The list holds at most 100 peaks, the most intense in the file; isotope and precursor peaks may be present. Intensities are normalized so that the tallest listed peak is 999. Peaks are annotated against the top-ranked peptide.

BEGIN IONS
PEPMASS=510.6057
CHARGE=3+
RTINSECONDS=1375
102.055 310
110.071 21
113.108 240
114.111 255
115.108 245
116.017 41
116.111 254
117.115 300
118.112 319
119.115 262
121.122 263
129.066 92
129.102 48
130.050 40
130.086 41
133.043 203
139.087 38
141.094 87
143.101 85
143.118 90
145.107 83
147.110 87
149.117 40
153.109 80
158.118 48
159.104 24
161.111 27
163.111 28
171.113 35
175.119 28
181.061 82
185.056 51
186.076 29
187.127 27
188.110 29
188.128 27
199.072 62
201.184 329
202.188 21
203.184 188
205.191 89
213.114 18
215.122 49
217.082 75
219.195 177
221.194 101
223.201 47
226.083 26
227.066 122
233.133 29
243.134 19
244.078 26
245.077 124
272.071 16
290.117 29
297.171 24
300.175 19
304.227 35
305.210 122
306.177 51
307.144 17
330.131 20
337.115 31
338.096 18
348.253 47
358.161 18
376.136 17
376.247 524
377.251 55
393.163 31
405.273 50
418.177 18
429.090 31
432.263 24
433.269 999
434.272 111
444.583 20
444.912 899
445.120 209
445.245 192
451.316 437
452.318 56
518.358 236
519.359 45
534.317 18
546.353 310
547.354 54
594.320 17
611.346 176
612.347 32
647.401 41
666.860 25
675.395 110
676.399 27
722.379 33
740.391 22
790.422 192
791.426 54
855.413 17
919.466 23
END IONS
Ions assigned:
m/z 451.316: y1
m/z 611.346: y2
m/z 306.177: y2^2+
m/z 740.391: y3
m/z 855.413: y4
m/z 376.247: b1
m/z 433.269: b2
m/z 546.353: b3
m/z 675.395: b4
m/z 790.422: b5
m/z 919.466: b6
m/z 594.320: y2-NH3
m/z 722.379: y3-H2O
m/z 348.253: a1
m/z 405.273: a2
m/z 518.358: a3
m/z 647.401: a4
m/z 358.161: int LED
m/z 102.055: immonium E
m/z 133.043: immonium C(cam)
m/z 305.210: intact tag
m/z 113.108: reporter
m/z 114.111: reporter
m/z 115.108: reporter
m/z 116.111: reporter
m/z 117.115: reporter
m/z 118.112: reporter
m/z 119.115: reporter
m/z 121.122: reporter
m/z 377.251: b1 isotope
m/z 434.272: b2 isotope
m/z 452.318: y1 isotope
m/z 519.359: a3 isotope
m/z 547.354: b3 isotope
m/z 612.347: y2 isotope
m/z 676.399: b4 isotope
m/z 791.426: b5 isotope
Likeliest peptide: (itraq8)-AGLEDEC(cam)K(itraq8)
Reliability: 99%
PTMs: an iTRAQ 8-plex tag on the N-terminus, carbamidomethylation on C7 and an iTRAQ 8-plex tag on K8; Explained intensity: 59%; Cleavages seen: 7 of 7; Precursor neutral mass: 1528.795 Da; Order taken from the database: none

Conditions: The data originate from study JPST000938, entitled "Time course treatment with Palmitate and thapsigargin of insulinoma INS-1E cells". Species: Rattus rattus. Conditions of this sample: material: INS-1E insulinoma cells; strain: INS-1E. The enzyme used for digestion was trypsin. The instrument was LTQ Orbitrap Velos, and the fragmentation method was HCD.